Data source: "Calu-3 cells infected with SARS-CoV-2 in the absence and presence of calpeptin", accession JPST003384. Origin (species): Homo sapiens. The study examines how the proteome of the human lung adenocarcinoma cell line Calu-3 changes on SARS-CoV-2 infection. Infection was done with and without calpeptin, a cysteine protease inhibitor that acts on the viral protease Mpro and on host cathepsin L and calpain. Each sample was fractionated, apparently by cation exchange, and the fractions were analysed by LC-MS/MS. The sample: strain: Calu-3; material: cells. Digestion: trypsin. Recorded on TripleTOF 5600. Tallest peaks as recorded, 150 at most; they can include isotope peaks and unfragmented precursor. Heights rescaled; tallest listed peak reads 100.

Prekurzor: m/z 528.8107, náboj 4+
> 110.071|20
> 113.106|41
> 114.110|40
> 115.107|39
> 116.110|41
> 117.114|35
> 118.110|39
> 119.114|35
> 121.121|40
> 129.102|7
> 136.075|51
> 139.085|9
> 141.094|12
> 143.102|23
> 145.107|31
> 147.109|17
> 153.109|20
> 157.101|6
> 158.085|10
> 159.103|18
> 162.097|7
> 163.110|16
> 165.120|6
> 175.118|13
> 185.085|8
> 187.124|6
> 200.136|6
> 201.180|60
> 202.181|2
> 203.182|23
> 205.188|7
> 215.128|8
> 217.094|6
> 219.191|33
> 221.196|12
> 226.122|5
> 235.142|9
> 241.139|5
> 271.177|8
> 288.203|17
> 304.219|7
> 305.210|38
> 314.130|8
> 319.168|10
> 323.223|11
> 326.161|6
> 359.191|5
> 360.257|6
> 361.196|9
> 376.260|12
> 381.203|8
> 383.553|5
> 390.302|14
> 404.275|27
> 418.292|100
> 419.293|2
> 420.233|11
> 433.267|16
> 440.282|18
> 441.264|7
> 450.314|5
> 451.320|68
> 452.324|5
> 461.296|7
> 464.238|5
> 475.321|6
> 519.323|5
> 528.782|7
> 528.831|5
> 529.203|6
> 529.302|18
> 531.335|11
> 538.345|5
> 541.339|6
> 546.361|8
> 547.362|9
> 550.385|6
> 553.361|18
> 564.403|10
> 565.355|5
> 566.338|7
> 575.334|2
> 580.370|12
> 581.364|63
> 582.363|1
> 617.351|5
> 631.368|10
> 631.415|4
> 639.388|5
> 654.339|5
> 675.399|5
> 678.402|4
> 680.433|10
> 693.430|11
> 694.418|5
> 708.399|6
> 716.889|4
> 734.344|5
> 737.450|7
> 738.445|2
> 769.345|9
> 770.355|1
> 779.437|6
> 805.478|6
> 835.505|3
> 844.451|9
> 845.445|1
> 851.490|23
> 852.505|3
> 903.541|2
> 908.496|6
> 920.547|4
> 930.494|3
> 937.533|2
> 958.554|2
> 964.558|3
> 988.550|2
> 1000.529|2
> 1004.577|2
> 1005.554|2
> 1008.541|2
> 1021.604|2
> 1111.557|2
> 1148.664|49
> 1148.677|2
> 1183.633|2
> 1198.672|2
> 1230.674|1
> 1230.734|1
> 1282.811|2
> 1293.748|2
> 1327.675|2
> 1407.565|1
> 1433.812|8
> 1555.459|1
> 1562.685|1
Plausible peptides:
1. (itraq8)-IYVGNLPTDVREK(itraq8) 99%
Chemical formula: C81[13C]14H158N24[15N]2O27 | Monoisotopic mass: 2111.2200 Da | Share of listed intensity explained: 48% | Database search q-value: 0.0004 | Protein: Serine/arginine-rich splicing factor 9 (SRSF9, Q13242) | Protein's organism: Homo sapiens | Observed mass: 2111.214 Da
Marked peaks: [(451.32, "y1"), (580.37, "y2"), (1148.66, "y7"), (383.55, "y7 3+"), (631.37, "y8 2+"), (418.29, "b1"), (581.36, "b2"), (680.43, "b3"), (737.45, "b4"), (851.49, "b5"), (964.56, "b6"), (708.40, "y10-NH3 2+"), (390.30, "a1"), (553.36, "a2"), (136.08, "immonium Y"), (305.21, "cleaved tag"), (113.11, "reporter"), (114.11, "reporter"), (115.11, "reporter"), (116.11, "reporter"), (117.11, "reporter"), (118.11, "reporter"), (119.11, "reporter"), (121.12, "reporter"), (419.29, "b1 M+1"), (452.32, "y1 M+1"), (582.36, "b2 M+1")]